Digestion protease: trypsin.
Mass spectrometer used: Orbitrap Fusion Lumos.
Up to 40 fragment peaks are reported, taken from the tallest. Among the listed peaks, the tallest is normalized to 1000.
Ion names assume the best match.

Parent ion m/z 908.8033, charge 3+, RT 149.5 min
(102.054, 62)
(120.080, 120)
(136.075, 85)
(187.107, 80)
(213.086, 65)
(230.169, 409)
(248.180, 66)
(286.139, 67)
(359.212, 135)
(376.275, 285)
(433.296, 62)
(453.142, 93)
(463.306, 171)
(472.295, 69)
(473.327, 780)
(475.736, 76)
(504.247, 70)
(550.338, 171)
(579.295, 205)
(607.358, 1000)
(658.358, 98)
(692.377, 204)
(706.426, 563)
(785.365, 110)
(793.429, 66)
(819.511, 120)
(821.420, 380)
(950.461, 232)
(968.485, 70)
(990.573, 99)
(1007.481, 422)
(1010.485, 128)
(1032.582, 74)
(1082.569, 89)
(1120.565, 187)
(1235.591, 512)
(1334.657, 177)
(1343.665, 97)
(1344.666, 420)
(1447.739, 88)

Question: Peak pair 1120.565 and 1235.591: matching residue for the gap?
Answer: The match is aspartate (D): gap 115.026, residue mass 115.027.

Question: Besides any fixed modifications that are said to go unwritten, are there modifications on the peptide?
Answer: Modified: yes (a TMT 6/10/11-plex tag on the N-terminus and a TMT 6/10/11-plex tag on K22).

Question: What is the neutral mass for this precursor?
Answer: Using (m/z − 1.00728) × 3, the mass is 2723.388 Da.

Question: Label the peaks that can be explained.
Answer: 102.05 = E immonium; 136.08 = Y immonium; 230.17 = tag ion; 286.14 = int. GID; 376.28 = y1; 463.31 = y2; 550.34 = y3; 579.30 = b3; 607.36 = y4; 692.38 = b4; 706.43 = y5; 793.43 = a5; 819.51 = y6; 821.42 = b5; 950.46 = b6; 990.57 = y8; 1007.48 = b7; 1120.57 = b8; 1235.59 = b9; 1334.66 = b10; 1447.74 = b11

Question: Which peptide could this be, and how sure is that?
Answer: [TMT6plex]-YGELEEGIDVLDGDGNLVGSSK[TMT6plex] (very high, 99%)